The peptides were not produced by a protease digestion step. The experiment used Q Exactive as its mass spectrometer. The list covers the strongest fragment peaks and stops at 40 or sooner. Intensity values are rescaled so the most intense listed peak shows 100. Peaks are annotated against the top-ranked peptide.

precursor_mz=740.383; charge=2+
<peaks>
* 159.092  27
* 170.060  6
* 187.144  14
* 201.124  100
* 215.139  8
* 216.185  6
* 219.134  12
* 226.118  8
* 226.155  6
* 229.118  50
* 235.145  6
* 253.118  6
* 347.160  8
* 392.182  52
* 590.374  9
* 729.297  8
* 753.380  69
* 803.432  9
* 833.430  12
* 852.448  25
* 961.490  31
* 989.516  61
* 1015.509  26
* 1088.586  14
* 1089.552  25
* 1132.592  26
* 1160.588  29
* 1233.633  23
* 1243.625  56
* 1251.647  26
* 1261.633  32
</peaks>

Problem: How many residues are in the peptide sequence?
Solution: The peptide is 13 residues long.

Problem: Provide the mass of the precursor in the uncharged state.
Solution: It is 1478.751 Da, since (m/z − 1.00728) × 2 gives that value.

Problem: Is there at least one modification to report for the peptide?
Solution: No, none.

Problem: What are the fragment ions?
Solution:
mz,ion
219.134,y2 +LS
803.432,y8
989.516,y9 +W
1088.586,y10 +V
1251.647,y11 +Y
229.118,b2 +DI
392.182,b3 +Y
833.430,b6 +VWR
961.490,b8 +GA
1089.552,b9 +Q
1160.588,b10 +A
1261.633,b11 +T
1233.633,y11-H2O
1243.625,b11-H2O
201.124,a2
1132.592,a10
187.144,int. TL-CO
215.139,int. TL
159.092,imm W

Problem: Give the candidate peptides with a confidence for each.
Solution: DIYVWRGAQATLS
Match probability: 0.99

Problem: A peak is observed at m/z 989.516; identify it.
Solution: m/z 989.516 is y9: the last 9 residues (WRGAQATLS), charge 1+.

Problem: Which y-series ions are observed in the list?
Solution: y2, y8, y9, y10 and y11.